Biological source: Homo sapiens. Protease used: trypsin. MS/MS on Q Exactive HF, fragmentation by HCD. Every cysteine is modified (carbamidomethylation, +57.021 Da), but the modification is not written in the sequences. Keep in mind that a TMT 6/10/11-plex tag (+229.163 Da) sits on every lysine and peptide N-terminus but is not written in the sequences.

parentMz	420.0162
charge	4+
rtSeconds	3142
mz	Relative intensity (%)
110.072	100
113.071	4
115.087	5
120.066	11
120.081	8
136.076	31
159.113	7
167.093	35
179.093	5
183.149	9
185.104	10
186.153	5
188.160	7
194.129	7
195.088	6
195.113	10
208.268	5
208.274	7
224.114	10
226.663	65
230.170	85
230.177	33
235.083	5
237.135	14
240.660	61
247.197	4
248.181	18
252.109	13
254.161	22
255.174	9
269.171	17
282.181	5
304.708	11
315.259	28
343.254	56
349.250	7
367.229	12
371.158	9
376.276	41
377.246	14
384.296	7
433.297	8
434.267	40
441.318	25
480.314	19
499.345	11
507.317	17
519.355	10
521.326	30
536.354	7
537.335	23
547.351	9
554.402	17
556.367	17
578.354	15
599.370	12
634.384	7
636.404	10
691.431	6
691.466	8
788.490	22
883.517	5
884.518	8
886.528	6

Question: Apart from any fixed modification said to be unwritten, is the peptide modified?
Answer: No, there is none to report.

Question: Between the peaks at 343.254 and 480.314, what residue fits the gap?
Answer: They sit 137.060 apart, and that matches histidine (H) (residue mass 137.059).

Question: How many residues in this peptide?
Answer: Residues: 11.

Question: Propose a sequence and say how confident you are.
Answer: LHGVPRPLAMK
Reliability: very strong, 99%

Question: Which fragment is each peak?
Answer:
Imm-H	110.072
intact tag	230.170
b2++	240.660
b1	343.254
y1	376.276
internal-HG-CO	167.093
y7++	521.326
a1	315.259
b3	537.335
y5	788.490
y2++	254.161
b2	480.314
y2	507.317
b3++	269.171
y3	578.354
b5++	367.229
y9++	599.370
b4	636.404
y4	691.431
internal-HG	195.088
internal-PLA	282.181